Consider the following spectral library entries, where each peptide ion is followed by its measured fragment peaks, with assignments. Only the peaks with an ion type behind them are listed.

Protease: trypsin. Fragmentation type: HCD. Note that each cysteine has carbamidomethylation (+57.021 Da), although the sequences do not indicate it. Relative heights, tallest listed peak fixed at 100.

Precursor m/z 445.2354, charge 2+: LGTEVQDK
72.08 <9> (immonium V)
74.06 <9> (immonium T)
84.05 <10> (immonium E-H2O)
84.08 <16> (immonium K-NH3)
86.10 <100> (immonium L/I)
101.07 <4> (immonium Q)
102.06 <9> (immonium E)
129.10 <14> (y1-H2O)
130.09 <8> (y1-NH3)
131.08 <3> (internal GT-CO)
141.07 <7> (internal GT-H2O)
143.12 <6> (a2)
147.11 <8> (y1)
159.08 <3> (internal GT)
171.11 <9> (b2)
203.10 <4> (internal TE-CO)
231.10 <4> (internal TE)
244.13 <6> (y2-H2O)
262.14 <6> (y2)
373.17 <3> (y3-NH3)
436.23 <4> (parent-H2O^2+)
489.27 <5> (y4)
618.31 <3> (y5)
776.38 <5> (y7)
Confidence: almost certain, 99%